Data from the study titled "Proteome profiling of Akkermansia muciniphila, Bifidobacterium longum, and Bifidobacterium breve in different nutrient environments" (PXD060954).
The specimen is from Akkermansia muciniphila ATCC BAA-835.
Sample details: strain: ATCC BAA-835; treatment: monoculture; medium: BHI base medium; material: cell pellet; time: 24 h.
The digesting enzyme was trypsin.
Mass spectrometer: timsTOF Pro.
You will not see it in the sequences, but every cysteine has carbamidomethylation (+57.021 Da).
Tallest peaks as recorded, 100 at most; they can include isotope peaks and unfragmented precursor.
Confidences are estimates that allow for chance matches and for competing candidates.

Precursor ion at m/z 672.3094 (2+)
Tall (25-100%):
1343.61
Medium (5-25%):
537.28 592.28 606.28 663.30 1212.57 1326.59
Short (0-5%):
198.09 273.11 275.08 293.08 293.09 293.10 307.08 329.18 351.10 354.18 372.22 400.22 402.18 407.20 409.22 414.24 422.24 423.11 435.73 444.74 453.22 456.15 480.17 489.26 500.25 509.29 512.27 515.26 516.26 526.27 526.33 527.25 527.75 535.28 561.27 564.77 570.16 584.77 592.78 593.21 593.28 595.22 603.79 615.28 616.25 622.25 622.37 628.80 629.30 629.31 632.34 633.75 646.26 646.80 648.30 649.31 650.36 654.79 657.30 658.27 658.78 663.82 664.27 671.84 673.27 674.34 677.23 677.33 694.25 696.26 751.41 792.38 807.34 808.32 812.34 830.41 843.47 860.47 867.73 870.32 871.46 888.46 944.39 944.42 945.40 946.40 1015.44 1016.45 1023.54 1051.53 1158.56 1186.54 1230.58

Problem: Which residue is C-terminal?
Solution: N, that is, asparagine.

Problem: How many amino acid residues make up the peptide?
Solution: Peptide length = 12 residues.

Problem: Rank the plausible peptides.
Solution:
  SAGLAHLTHYCN, 0.99

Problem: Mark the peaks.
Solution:
198.09  b3-18
275.08  y2-18
293.09  y2
329.18  b4
372.22  a5
400.22  b5
435.73  b9-18^2+
444.74  b9^2+
456.15  y3
489.26  internal-HLTH
515.26  internal-LTHY
516.26  internal-LTHY iso1
526.27  b10^2+
537.28  b6
564.77  y9^2+
593.21  y4
606.28  b11^2+
622.37  a7
628.80  y11^2+
629.30  y11^2+ iso1
632.34  b7-18
650.36  b7
663.30  prec-18^2+
677.23  y5-17
694.25  y5
751.41  b8
807.34  y6
860.47  a9
888.46  b9
944.39  y7
1015.44  y8
1016.45  y8 iso1
1051.53  b10
1343.61  prec

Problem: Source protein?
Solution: N-acetylglucosamine-6-phosphate deacetylase (Amuc_0948, B2UQP5), residues 207 to 218.

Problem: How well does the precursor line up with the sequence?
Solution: Calculated m/z 672.3117 implies an error of -3.4 ppm.